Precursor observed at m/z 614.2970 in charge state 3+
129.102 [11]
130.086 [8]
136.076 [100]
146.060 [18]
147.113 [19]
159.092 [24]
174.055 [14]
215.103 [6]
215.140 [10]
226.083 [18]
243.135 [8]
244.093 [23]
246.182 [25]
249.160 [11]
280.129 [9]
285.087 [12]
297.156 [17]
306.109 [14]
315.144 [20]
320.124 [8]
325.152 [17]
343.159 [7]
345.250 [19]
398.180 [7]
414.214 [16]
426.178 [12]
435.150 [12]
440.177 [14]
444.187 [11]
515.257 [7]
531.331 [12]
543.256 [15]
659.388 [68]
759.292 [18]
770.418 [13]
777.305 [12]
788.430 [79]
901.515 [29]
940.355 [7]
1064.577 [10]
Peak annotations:
147.113 y1 +K
246.182 y2 +V
345.250 y3 +V
531.331 y4 +W
659.388 y6 +GA
788.430 y7 +E
901.515 y8 +L
1064.577 y9 +Y
244.093 b2 +EN
343.159 b3 +V
777.305 b6 +DW[+3.9949]E
129.102 y1-H2O
130.086 y1-NH3
770.418 y7-H2O
226.083 b2-H2O
325.152 b3-H2O
440.177 b4-H2O
759.292 b6-H2O
215.103 int(VD)
215.140 int(LE-CO)
243.135 int(LE)
306.109 int(DW[+3.9949])
315.144 int(GAW)
320.124 int(W[+3.9949]E)
414.214 int(GAWV)
435.150 int(DW[+3.9949]E)
444.187 int(EGAW)
136.076 imm. Y
159.092 imm. W
Candidates, best first:
  ENVDW[+3.9949]EYLEGAWVVK | fairly high, 90%
Chemical formula: C85H121N19O27 | Bonds covered: 10 of 14 | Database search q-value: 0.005 | From protein: Adhesin domain-containing protein (Esi_0024_0144, D8LJ91) | Residues: 256-270 | Organism: Ectocarpus siliculosus | Observed mass: 1839.869 Da

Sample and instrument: Sample source (organism): Ectocarpus siliculosus. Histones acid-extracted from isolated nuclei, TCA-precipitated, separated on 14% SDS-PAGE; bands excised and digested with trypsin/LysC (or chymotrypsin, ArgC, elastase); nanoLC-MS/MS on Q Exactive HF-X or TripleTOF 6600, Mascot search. Sample conditions: strain: Ec32; material: histones from isolated nuclei; extract: acid-extracted histones, SDS-PAGE gel band, protease digest. The peptides result from digestion with trypsin. Instrument = Q Exactive HF-X; fragmentation = HCD.